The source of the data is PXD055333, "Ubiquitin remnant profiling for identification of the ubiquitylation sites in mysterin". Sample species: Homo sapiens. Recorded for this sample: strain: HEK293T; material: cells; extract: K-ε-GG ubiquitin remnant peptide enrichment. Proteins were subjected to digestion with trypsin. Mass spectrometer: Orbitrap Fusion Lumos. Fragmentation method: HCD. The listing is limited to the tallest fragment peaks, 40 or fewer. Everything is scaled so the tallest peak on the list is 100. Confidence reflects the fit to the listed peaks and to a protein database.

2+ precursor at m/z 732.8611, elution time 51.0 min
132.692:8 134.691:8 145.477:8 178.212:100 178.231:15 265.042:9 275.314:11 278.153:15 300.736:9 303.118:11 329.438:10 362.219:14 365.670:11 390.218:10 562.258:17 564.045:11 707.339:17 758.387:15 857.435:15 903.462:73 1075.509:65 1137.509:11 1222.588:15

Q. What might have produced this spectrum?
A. K[GG]FGDPVVQSDMK (99%)

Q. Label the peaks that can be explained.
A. 278.15 y2, 362.22 a2, 390.22 b2, 562.26 b4, 707.34 y6, 758.39 b6, 857.44 b7, 903.46 y8, 1075.51 y10, 1222.59 y11

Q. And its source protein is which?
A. Heat shock 70 kDa protein 1A (HSPA1A, P0DMV8), residues 77 to 88.

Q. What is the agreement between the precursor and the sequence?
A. The m/z calculates to 732.8612, so the error is -0.1 ppm.

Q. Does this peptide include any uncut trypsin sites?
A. There are none.